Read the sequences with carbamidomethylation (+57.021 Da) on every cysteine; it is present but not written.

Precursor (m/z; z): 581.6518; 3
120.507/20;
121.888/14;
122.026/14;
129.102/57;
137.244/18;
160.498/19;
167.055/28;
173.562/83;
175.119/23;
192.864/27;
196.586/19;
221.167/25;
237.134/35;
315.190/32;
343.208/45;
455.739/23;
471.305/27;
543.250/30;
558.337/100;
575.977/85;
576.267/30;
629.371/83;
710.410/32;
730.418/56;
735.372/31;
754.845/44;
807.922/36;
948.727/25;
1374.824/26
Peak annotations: [(129.102, "b_2^2+"), (175.119, "y_1"), (315.190, "y_6^2+"), (343.208, "y_3"), (471.305, "y_4"), (558.337, "y_5"), (575.977, "parent-NH3^3+"), (629.371, "y_6"), (730.418, "y_7"), (735.372, "y_13-NH3^2+"), (807.922, "y_14^2+")]
Putative IDs:
- KKQEELEQTASKPAR: almost certain
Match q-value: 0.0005 | Observed mass: 1741.934 Da | Order taken from the database: Q3-Q8, P13-A14

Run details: Digested with trypsin. What were the spectra measured on? Orbitrap Fusion.